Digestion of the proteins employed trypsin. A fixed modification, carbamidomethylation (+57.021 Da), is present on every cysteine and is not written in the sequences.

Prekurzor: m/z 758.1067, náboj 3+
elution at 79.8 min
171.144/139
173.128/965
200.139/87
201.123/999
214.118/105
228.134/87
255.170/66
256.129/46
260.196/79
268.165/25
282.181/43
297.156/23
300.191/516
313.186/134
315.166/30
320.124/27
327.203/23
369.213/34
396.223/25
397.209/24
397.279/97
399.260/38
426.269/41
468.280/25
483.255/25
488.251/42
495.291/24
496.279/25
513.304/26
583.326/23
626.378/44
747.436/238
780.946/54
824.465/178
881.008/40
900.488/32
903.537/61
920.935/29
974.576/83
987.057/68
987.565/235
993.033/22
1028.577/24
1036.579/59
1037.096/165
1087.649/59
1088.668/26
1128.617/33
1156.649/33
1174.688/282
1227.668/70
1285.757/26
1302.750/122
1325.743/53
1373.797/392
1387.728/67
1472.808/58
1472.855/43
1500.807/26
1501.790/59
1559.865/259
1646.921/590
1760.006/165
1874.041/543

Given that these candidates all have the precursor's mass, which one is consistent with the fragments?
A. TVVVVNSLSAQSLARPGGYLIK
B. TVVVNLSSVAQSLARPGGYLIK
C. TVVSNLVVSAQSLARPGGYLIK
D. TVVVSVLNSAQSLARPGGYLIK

Best fit: B

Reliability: near certain
Interpreted peaks:
  173.128 a2
  200.139 internal-NL-CO
  201.123 b2
  214.118 internal-VN
  228.134 internal-NL
  260.196 y2
  282.181 b3-H2O
  297.156 internal-NLS-H2O
  300.191 b3
  313.186 internal-VVN
  315.166 internal-NLS
  327.203 internal-VNL
  399.260 b4
  426.269 internal-VVNL
  488.251 internal-PGGYL
  495.291 b5-H2O
  496.279 b5-NH3
  513.304 b5
  626.378 b6
  747.436 y7
  903.537 y8
  974.576 y9
  987.057 y19 2+
  1087.649 y10
  1174.688 y11
  1302.750 y12
  1373.797 y13
  1472.855 y14
  1646.921 y16
  1760.006 y17
  1874.041 y18